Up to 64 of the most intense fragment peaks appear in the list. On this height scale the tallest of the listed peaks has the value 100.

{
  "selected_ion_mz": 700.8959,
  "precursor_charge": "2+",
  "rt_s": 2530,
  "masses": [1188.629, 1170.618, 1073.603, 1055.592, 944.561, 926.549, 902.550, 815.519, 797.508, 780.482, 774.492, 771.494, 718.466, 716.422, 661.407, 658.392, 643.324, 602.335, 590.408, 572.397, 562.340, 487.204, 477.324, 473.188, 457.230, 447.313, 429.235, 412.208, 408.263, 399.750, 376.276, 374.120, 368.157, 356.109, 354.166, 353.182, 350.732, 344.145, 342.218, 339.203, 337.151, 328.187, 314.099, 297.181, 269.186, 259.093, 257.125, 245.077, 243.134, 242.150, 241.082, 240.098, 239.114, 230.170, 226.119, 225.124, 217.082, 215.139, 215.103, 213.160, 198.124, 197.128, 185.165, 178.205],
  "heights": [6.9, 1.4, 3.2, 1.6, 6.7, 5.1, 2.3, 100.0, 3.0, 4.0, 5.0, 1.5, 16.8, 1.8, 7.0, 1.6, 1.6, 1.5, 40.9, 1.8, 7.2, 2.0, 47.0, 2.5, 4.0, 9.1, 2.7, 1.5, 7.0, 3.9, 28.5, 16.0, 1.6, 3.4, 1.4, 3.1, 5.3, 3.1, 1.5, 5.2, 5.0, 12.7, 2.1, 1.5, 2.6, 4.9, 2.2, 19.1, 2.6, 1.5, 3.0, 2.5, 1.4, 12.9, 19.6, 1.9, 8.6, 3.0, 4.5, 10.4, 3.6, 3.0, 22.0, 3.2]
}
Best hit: LVDEEPQLTK[TMT6plex]
Match confidence: high, 99%
Modified residues: a TMT 6/10/11-plex tag on K10 | Calculated monoisotopic mass: 1399.7762 Da | Precursor error: +0.8 ppm | Intensity explained: 84% | Cleavages seen: 8 of 9 | From protein: ATP-binding cassette sub-family F member 2 (Abcf2, Q99LE6) | Species: Mus musculus | Residues whose order the peaks leave open: L1-V2
Explained peaks:
y5: 815.519
y2: 477.324
y3: 590.408
y1: 376.276
a2: 185.165
int. PQ: 226.119
int. DE: 245.077
y4: 718.466
int. DEE: 374.120
tag ion: 230.170
b3: 328.187
b2: 213.160
int. DE-CO: 217.082
y5^2: 408.263
y8: 1188.629
y6: 944.561
int. PQL: 339.203
y6-H2O: 926.549
int. EE: 259.093
int. VD: 215.103
b4: 457.230
y5-NH3^2: 399.750
int. PQ-CO: 198.124
int. DEE-H2O: 356.109
y7: 1073.603
int. VDE: 344.145
y5-H2O: 797.508
int. LT-H2O: 197.128
int. LT: 215.139
int. EE-H2O: 241.082
a4: 429.235
int. VDEE: 473.188
y3-H2O: 572.397
y7-H2O: 1055.592
int. QL: 242.150
y8-H2O: 1170.618

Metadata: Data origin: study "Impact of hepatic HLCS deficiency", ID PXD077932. Biological source: Mus musculus. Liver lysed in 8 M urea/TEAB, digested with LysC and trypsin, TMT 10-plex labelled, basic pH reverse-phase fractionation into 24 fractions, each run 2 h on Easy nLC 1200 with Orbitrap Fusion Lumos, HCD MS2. Sample conditions: run type: fraction series; material: liver; genotype: Hlcs floxed; time: 24 h fasted; tmt mix: eGFP-injected control and iCre-injected Hlcs liver knockout; fraction: 10. Digest: trypsin. Instrument used: Orbitrap Fusion Lumos. Fragmentation used: HCD.